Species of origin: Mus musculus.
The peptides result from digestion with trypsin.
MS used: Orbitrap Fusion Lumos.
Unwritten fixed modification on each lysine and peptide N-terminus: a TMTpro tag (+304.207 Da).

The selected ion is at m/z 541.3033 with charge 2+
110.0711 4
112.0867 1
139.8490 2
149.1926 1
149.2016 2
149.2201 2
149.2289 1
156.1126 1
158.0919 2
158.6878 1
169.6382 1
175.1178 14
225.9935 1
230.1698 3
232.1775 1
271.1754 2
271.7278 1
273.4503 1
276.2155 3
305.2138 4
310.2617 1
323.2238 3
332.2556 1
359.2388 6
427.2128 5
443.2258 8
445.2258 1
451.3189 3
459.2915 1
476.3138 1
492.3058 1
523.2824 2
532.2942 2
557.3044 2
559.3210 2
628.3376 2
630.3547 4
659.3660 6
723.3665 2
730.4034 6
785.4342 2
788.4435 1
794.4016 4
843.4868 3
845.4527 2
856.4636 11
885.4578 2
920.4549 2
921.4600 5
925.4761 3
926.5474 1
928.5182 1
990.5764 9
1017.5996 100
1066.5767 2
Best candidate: M[Oxidation]AAEALR (confident)
Theoretical neutral mass: 1080.5922 Da
Share of listed intensity explained: 23%
Cleavages seen: 5 of 6
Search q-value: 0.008
Stretches of unproven order: A3-E4
Explained peaks:
110.0711 4 ?
112.0867 1 R-17 immonium
139.8490 2 ?
149.1926 1 ?
149.2016 2 ?
149.2201 2 ?
149.2289 1 ?
156.1126 1 ?
158.0919 2 y1-17
158.6878 1 ?
169.6382 1 ?
175.1178 14 y1
225.9935 1 ?
230.1698 3 ?
232.1775 1 ?
271.1754 2 y2-17
271.7278 1 ?
273.4503 1 ?
276.2155 3 ?
305.2138 4 cleaved tag
310.2617 1 ?
323.2238 3 ?
332.2556 1 ?
359.2388 6 y3
427.2128 5 ?
443.2258 8 ?
445.2258 1 ?
451.3189 3 ?
459.2915 1 ?
476.3138 1 ?
492.3058 1 ?
523.2824 2 b2
532.2942 2 p-18(2+)
557.3044 2 ?
559.3210 2 y5
628.3376 2 ?
630.3547 4 y6
659.3660 6 b4-64
723.3665 2 b4
730.4034 6 b5-64
785.4342 2 ?
788.4435 1 ?
794.4016 4 b5
843.4868 3 b6-64
845.4527 2 ?
856.4636 11 ?
885.4578 2 ?
920.4549 2 ?
921.4600 5 ?
925.4761 3 ?
926.5474 1 ?
928.5182 1 ?
990.5764 9 ?
1017.5996 100 ?
1066.5767 2 ?